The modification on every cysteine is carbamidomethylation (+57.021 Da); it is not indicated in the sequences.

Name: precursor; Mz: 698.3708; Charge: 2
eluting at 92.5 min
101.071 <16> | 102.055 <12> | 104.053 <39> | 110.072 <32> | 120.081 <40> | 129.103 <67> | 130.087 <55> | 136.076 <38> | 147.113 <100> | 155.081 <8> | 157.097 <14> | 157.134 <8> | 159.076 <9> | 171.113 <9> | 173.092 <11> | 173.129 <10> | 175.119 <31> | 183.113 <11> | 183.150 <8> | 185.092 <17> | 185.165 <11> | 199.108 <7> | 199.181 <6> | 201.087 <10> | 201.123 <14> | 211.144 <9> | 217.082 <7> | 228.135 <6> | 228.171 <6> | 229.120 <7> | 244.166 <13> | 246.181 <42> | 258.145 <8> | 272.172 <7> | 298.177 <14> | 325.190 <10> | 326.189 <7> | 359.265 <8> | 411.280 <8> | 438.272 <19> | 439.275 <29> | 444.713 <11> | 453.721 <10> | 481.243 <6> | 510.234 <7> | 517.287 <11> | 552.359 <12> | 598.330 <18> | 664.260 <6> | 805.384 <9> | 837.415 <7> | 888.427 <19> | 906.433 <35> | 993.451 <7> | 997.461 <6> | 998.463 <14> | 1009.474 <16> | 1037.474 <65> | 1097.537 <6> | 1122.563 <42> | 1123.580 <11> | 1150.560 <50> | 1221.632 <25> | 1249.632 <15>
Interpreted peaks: 147.113: y1 | 246.181: y2 | 359.265: y3 | 598.330: y10 2+ | 201.087: b2 | 805.384: b7 | 906.433: b8 | 453.721: b8 2+ | 1037.474: b9 | 1150.560: b10 | 1249.632: b11 | 129.103: y1-H2O | 130.087: y1-NH3 | 228.171: y2-H2O | 888.427: b8-H2O | 444.713: b8-H2O 2+ | 510.234: b9-H2O 2+ | 173.092: a2 | 1009.474: a9 | 1122.563: a10 | 1221.632: a11 | 171.113: GL internal | 102.055: immonium E | 104.053: immonium M | 136.076: immonium Y
Candidate peptides:
  AEYRDGLTMLVK (99%)
Mods: none
Formula: C61H102N16O19S
Monoisotopic mass: 1394.7228 Da
Mass error: +3.1 ppm
Share of listed intensity explained: 60%
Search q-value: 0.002
Protein match: Annexin (nex-3, Q27473)
Residues: 301-312

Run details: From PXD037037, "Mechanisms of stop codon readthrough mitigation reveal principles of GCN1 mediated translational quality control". Organisms in this study: Caenorhabditis elegans and Homo sapiens. enzyme=trypsin. MS2 spectra: HCD, acquired on Q Exactive HF.